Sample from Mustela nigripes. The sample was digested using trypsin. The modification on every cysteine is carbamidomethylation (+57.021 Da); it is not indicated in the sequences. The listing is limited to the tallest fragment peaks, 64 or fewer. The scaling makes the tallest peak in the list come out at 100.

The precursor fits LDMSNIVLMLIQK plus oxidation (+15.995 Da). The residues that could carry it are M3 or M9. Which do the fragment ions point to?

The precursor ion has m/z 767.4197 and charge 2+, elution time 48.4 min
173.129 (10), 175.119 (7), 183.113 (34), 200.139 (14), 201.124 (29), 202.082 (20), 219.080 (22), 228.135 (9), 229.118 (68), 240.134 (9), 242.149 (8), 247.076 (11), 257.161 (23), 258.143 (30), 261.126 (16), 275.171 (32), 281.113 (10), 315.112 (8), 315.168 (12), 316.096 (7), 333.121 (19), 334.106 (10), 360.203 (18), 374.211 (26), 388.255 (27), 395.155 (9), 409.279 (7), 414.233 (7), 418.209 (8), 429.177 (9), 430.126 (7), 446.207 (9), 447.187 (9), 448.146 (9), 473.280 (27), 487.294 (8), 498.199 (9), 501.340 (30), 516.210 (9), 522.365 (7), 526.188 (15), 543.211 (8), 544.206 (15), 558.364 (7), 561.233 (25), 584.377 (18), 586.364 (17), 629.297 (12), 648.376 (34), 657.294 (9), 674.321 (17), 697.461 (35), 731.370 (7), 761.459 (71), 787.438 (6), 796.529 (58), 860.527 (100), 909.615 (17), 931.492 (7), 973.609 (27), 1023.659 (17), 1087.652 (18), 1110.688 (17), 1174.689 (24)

M9 is the site: LDMSNIVLM(+15.99)LIQK. A fit to y5 at 648.376, y6 at 761.459 and y7 at 860.527 is obtained with M9 and not with M3.

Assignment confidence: firm
Ion assignments: 860.527 is y7 | 761.459 is y6 | 229.118 is b2 | 796.529 is y7-64 | 697.461 is y6-64 | 648.376 is y5 | 275.171 is y2 | 258.143 is y2-17 | 501.340 is y4 | 201.124 is a2 | 973.609 is y8 | 473.280 is int IVLM(+15.99) | 388.255 is y3 | 374.211 is int LM(+15.99)L | 561.233 is b5 | 1174.689 is y10 | 257.161 is y2-18 | 219.080 is int MS | 202.082 is int SN | 333.121 is int MSN | 1087.652 is y9 | 584.377 is y5-64 | 674.321 is b6 | 1110.688 is y10-64 | 909.615 is y8-64 | 1023.659 is y9-64 | 261.126 is int LM(+15.99) | 544.206 is b5-17 | 200.139 is int NI-28 | 315.168 is int SNI | 247.076 is int DM | 334.106 is int DMS | 448.146 is int DMSN | 657.294 is b6-17 | 429.177 is b4-18 | 446.207 is int MSNI | 447.187 is b4 | 228.135 is int NI | 315.112 is int MSN-18 | 242.149 is int IQ | 487.294 is int LM(+15.99)LI | 414.233 is int SNIV | 316.096 is int DMS-18